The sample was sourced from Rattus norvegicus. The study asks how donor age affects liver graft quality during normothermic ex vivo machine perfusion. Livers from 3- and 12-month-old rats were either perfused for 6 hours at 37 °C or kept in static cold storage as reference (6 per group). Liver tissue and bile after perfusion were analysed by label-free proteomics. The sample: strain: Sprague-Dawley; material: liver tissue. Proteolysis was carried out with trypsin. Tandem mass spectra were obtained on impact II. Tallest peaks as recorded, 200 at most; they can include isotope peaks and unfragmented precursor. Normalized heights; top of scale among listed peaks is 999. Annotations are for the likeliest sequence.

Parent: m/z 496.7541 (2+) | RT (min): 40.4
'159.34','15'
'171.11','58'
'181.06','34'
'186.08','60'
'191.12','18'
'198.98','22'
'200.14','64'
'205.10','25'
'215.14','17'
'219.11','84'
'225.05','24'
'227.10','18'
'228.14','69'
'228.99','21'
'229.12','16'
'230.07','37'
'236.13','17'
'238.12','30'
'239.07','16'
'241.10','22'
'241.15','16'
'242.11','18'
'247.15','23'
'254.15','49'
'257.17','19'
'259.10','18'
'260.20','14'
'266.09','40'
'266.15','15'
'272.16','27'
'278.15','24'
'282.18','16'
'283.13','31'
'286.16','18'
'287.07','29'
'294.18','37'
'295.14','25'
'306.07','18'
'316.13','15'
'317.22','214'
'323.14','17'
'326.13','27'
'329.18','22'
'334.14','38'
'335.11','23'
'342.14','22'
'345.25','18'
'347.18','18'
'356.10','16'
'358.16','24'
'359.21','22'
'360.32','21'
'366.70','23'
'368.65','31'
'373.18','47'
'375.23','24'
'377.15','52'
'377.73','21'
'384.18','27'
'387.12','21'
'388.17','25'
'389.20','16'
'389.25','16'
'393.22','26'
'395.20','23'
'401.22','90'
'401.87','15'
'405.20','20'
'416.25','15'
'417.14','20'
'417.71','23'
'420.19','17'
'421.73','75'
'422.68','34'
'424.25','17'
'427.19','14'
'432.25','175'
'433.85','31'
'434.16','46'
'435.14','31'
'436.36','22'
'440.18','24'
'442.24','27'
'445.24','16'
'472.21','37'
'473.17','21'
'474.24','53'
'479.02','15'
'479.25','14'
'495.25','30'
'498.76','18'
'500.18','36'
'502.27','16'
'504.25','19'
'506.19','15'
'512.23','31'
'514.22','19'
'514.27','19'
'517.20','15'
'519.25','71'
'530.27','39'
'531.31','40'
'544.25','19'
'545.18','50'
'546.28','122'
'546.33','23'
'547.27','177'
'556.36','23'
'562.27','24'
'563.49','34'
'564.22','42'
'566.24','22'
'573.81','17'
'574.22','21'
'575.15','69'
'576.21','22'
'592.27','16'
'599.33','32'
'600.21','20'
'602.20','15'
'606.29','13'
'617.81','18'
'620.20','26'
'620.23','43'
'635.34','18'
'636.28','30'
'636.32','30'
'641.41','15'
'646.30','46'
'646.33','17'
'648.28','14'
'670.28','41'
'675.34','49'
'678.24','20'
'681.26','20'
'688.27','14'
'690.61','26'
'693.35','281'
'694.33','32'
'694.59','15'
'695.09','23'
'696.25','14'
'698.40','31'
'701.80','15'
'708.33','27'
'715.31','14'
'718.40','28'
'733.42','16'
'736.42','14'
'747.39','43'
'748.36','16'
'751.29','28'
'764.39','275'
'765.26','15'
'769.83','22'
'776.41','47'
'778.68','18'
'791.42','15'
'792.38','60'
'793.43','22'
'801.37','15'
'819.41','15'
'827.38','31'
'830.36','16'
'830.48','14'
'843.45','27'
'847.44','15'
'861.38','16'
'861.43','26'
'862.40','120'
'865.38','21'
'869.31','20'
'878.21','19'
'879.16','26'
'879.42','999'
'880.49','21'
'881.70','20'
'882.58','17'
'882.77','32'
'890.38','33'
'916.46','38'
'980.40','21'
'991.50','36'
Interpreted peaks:
y2: 260.20
y3: 317.22
y4: 432.25
y5: 547.27
y6: 694.33
y8: 879.42
b2: 228.14
y7-NH3: 748.36
y8-H2O: 861.43
y8-NH3: 862.40
b7-H2O: 715.31
a2: 200.14
int AFD: 334.14
Proposed peptide: INAFDDGLK
P(correct): 0.99
Alternatives: none found
PTMs: none
Explained intensity: 28%
Backbone bonds with an ion: 7 of 8
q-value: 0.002
Precursor neutral mass: 991.494 Da
Cleavage: one end was not made by the enzyme